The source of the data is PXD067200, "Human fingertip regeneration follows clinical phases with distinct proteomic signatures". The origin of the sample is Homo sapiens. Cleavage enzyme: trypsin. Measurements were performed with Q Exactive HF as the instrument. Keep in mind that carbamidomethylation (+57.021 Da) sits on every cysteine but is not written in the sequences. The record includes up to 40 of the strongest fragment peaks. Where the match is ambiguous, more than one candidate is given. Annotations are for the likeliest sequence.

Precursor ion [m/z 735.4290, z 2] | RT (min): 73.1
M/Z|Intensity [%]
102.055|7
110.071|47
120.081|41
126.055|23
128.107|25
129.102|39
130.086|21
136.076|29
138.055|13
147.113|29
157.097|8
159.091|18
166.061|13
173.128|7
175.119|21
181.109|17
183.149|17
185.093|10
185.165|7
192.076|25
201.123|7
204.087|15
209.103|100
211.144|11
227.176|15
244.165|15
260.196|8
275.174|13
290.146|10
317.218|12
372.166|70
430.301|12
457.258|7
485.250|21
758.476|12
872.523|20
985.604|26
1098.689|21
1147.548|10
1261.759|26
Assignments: imm(H) (110.071); y1-H2O+ (129.102); y1-NH3+ (130.086); imm(Y) (136.076); y1+ (147.113); a2+ (181.109); b2+ (209.103); IL internal (227.176); y2+ (260.196); y3+ (317.218); b3+ (372.166); y4+ (430.301); a4+ (457.258); b4+ (485.250); y8+ (758.476); y9+ (872.523); y10+ (985.604); y11+ (1098.689); y12+ (1261.759)
First choice: AHYILNGGTLLGLK
Chance of being right: 99%
Competing matches: -
Theoretical neutral mass: 1468.8402 Da
Error: +2.2 ppm
Intensity explained: 62%
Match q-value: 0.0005
Species: Homo sapiens
Precursor neutral mass: 1468.843 Da
Order not shown by the fragments: A1-H2, G7-L10